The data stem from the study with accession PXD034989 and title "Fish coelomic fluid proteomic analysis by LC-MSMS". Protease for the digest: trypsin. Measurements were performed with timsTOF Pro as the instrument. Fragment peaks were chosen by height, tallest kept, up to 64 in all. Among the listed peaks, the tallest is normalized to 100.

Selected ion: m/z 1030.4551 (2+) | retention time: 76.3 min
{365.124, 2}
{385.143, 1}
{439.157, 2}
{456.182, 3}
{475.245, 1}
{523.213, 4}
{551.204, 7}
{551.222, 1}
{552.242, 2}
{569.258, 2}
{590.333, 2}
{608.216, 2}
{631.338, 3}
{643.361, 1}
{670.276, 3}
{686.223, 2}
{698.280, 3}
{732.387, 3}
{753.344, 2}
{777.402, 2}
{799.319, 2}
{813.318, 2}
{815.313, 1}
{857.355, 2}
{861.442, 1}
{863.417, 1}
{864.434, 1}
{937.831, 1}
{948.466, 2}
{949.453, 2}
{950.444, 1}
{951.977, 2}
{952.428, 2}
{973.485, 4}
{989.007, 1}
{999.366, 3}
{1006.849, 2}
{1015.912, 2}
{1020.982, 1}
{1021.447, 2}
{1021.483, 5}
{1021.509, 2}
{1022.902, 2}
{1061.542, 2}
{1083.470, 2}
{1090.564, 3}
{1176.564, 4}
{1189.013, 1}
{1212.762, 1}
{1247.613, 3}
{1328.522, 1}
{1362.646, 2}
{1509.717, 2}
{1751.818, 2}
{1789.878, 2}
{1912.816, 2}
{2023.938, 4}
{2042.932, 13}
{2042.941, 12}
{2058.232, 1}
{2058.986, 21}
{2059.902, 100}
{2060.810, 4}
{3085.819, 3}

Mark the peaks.
475.245 (y4); 631.338 (y6); 732.387 (y7); 861.442 (y8); 948.466 (y9); 1061.542 (y10); 1176.564 (y11); 1247.613 (y12); 1362.646 (y13); 1509.717 (y14); 1912.816 (y17); 365.124 (b3); 551.204 (b4); 698.280 (b5); 813.318 (b6); 999.366 (b8); 1328.522 (b11); 523.213 (a4); 670.276 (a5); 1021.447 (parent-H2O^2+); 2059.902 (parent)

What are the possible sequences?
  FC[Carbamidomethyl]GWFDADLSETGVQEAK, probability 99%

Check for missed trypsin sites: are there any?
The peptide contains none.